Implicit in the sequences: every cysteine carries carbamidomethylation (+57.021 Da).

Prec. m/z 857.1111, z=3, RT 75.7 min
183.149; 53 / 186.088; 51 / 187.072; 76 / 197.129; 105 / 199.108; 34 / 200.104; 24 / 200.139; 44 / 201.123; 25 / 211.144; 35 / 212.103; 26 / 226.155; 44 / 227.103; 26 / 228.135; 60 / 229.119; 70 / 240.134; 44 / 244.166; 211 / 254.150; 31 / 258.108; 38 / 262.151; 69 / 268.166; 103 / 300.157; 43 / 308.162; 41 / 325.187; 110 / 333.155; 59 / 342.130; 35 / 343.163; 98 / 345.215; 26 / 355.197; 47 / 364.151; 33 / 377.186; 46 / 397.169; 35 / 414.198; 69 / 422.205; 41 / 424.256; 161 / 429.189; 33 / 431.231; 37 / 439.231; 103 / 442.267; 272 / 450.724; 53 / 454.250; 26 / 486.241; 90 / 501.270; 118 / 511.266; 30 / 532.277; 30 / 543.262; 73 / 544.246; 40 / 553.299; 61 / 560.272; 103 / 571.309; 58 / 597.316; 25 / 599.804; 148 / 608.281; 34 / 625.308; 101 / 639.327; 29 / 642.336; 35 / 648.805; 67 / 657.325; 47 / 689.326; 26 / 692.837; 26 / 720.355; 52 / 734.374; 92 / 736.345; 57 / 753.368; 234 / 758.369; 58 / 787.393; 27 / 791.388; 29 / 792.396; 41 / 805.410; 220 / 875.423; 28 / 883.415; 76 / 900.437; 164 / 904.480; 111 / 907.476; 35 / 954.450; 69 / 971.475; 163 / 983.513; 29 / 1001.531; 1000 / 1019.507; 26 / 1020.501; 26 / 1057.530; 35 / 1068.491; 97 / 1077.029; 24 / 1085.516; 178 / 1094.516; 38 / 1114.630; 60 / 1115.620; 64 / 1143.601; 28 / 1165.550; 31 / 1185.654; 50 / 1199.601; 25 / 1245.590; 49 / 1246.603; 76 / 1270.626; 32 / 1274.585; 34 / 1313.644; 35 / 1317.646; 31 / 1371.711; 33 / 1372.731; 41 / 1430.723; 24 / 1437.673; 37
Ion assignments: 244.166 -> y2 +PK; 345.215 -> y3 +T; 442.267 -> y4 +P; 571.309 -> y5 +E; 734.374 -> y6 +Y; 805.410 -> y7 +A; 904.480 -> y8 +V; 1001.531 -> y9 +P; 501.270 -> y9++; 1185.654 -> y11 +AL; 1371.711 -> y13 +DA; 212.103 -> b2 +NP; 325.187 -> b3 +I; 439.231 -> b4 +N; 625.308 -> b5 +W; 753.368 -> b6 +Q; 900.437 -> b7 +F; 971.475 -> b8 +A; 1085.516 -> b9 +N; 226.155 -> y2-H2O; 424.256 -> y4-H2O; 553.299 -> y5-H2O; 787.393 -> y7-H2O; 983.513 -> y9-H2O; 1057.530 -> y19-NH3++; 308.162 -> b3-NH3; 422.205 -> b4-NH3; 608.281 -> b5-NH3; 736.345 -> b6-NH3; 883.415 -> b7-NH3; 954.450 -> b8-NH3; 1068.491 -> b9-NH3; 597.316 -> a5; 183.149 -> int PI-CO; 186.088 -> int AN; 197.129 -> int PV; 199.108 -> int PT; 200.139 -> int IN-CO; 201.123 -> int ID-CO; 211.144 -> int PI; 227.103 -> int EP; 228.135 -> int IN; 229.119 -> int ID; 258.108 -> int DAA; 268.166 -> int PVA; 300.157 -> int IDA; 333.155 -> int FAN; 343.163 -> int NID; 364.151 -> int AYE; 414.198 -> int ANID; 429.189 -> int NWQ; 431.231 -> int PVAY; 511.266 -> int PINW; 560.272 -> int PVAYE; 639.327 -> int PINWQ; 657.325 -> int PVAYEP
Candidate: NPINWQFANIDAALPVAYEPTPK
ID confidence: secure
Modified residues: none | Elemental formula: C120H177N29O34 | Precursor mass error: +4.0 ppm | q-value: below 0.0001 | Precursor neutral mass: 2568.311 Da
Probably mixed in: EGVEPIMGHWLAPEDLATELDSR (3+), giving 187.072 -> b2; 262.151 -> y2; 720.355 -> y6; 791.388 -> y7; 1019.507 -> y9; 1245.590 -> y11

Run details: enzyme=trypsin. Acquired with HCD fragmentation.